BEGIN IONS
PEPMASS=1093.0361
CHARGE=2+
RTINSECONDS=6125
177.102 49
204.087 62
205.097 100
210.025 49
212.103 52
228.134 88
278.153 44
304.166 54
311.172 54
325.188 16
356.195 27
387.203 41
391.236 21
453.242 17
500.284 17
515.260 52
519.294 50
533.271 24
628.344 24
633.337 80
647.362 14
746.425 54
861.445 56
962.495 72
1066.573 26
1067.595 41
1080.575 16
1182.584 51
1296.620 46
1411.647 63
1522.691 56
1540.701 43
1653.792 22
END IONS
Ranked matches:
  GFVQTIQDNGYTDINGALMK (prob. 0.99)
Modified residues: none
Calculated mass: 2184.0521 Da
Mass error: +2.5 ppm
Bond coverage: 13 of 19
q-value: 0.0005
From protein: Inter-alpha-trypsin inhibitor heavy chain H3 (LOC106565822, A0A1S3LD30)
Protein positions: 359-378
Taxon: Salmo salar
Order taken from the database: G1-F2, Q4-T5, I6-Q7, G10-Y11, G16-A17, M19-K20
Labelled peaks: 177.102 a2+; 205.097 b2+; 228.134 internal-VQ; 278.153 y2+; 304.166 b3+; 356.195 internal-INGA; 391.236 y3+; 515.260 b5-H2O+; 519.294 y5+; 533.271 b5+; 628.344 b6-H2O+; 633.337 y6+; 746.425 y7+; 861.445 y8+; 962.495 y9+; 1182.584 y11+; 1296.620 y12+; 1411.647 y13+; 1522.691 y14-NH3+

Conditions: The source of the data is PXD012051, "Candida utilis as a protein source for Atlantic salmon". organism=Salmo salar. Experimental condition: material: blood plasma. The digest was prepared with trypsin. The instrument was Q Exactive.